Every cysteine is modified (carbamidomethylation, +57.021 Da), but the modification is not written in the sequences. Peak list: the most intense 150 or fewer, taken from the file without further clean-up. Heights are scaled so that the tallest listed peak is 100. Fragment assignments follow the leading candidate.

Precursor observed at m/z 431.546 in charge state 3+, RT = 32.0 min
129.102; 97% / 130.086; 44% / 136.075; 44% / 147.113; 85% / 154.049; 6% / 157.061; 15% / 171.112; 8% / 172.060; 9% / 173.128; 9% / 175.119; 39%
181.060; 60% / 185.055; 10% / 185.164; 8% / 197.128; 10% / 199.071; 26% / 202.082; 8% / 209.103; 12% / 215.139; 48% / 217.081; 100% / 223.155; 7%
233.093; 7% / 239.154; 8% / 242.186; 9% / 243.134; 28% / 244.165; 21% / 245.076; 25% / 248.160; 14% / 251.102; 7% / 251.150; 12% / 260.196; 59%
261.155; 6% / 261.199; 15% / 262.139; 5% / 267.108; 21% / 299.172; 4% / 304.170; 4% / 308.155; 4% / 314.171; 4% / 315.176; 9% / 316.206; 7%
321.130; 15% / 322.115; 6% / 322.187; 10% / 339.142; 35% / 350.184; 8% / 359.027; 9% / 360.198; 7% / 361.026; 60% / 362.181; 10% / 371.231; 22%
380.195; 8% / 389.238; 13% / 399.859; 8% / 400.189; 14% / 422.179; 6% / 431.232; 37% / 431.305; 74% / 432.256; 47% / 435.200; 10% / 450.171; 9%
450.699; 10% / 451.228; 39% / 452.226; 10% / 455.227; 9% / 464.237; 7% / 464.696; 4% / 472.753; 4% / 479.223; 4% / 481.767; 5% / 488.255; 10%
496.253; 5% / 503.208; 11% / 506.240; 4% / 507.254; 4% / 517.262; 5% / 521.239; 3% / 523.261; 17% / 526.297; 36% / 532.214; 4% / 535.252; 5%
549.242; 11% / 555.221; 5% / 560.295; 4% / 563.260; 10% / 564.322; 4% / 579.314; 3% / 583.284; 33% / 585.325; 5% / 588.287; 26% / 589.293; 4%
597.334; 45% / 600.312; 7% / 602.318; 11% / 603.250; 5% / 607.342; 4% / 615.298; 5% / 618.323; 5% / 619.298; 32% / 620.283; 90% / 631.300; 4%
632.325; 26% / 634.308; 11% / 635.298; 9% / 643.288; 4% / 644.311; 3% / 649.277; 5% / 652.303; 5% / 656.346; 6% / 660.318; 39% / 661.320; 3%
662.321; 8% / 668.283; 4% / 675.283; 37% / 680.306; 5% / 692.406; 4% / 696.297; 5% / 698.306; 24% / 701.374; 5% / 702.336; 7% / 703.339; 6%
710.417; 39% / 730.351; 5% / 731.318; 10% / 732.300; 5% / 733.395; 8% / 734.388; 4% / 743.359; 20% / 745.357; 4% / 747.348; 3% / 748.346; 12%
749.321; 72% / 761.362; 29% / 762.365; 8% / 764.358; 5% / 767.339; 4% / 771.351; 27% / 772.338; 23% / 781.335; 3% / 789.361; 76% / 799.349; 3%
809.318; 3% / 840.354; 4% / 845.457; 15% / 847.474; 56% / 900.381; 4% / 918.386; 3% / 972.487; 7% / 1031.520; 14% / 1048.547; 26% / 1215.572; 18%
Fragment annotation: 129.102: y1-H2O; 130.086: y1-NH3; 147.113: y1; 217.081: a2; 242.186: y2-H2O; 245.076: b2; 260.196: y2; 261.199: y2 isotope; 299.172: y5^2+; 321.130: SNH-H2O internal; 322.187: HLA internal; 339.142: SNH internal; 362.181: HEI-H2O internal; 371.231: y3-H2O; 380.195: HEI internal; 389.238: y3; 451.228: LAHE internal; 452.226: SNHL internal; 472.753: y8-NH3^2+; 526.297: y4; 597.334: y5; 692.406: y6-H2O; 696.297: b6; 710.417: y6; 749.321: b7-H2O; 847.474: y7; 1031.520: y9-NH3; 1048.547: y9
Rank 1: DESNHLAHEIK - 99%
PTMs: none | Calculated mass: 1291.6157 Da | Backbone bonds with an ion: 8 of 10 | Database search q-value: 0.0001 | Protein match: Uncharacterized protein (g.16568, A0A1B6FXV3) | Position in protein: 65-75 | Stretches of unproven order: D1-E2, S3-N4

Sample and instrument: The sample: organism: Cuerna striata; material: spermatostyles (pooled from several males); extract: SDS-PAGE gel slice, in-gel tryptic digest; fraction: gel slice 4. Enzymatic digestion was performed using trypsin. The mass spectrometer used for acquisition was Orbitrap Fusion Lumos.